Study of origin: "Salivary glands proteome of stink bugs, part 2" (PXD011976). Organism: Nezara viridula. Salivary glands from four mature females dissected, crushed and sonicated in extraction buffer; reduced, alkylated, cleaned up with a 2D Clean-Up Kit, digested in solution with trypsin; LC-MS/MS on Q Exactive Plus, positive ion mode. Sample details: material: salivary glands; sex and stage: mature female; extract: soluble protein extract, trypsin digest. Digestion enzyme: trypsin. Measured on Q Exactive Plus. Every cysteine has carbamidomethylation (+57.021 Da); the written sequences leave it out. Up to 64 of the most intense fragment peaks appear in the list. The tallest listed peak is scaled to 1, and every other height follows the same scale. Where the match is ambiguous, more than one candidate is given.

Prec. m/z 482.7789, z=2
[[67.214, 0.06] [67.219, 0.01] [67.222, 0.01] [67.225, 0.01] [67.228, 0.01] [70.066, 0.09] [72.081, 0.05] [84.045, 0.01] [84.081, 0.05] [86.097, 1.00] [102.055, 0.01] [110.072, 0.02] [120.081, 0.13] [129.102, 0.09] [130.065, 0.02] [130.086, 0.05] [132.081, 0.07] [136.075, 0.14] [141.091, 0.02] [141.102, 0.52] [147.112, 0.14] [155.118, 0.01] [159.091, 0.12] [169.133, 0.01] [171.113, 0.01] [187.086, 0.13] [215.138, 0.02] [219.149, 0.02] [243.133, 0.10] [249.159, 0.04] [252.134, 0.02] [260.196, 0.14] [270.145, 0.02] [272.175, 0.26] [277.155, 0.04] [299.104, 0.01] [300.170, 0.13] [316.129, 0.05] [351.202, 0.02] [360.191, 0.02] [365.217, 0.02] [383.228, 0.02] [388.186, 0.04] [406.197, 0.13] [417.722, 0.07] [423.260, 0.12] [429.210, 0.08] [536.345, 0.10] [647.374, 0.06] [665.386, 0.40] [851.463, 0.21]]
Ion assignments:
y1 +K 147.11
y2 +L 260.20
y3 +Y 423.26
y4 +L 536.35
y5 +E 665.39
y6 +W 851.46
b2 +LW 300.17
b3 +E 429.21
y1-H2O 129.10
y1-NH3 130.09
y5-H2O 647.37
y6-NH3 2+ 417.72
a2 272.18
internal EL-CO 215.14
internal EL 243.13
internal LY-CO 249.16
internal LY 277.16
internal WE 316.13
internal ELY-H2O 388.19
internal ELY 406.20
Imm-E-H2O 84.05
Imm-K-NH3 84.08
Imm-L/I 86.10
Imm-E 102.06
Imm-Y 136.08
Imm-W 159.09
Top hit: LWELYLK
Probability: 0.99
Chemical formula: C49H73N9O11
Error: +0.3 ppm
Explained intensity: 73%
Bonds covered: 6 of 6
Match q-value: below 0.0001
Protein: Aminopeptidase (NEZAVI_LOCUS8634, A0A9P0HBV4)
Protein positions: 772-778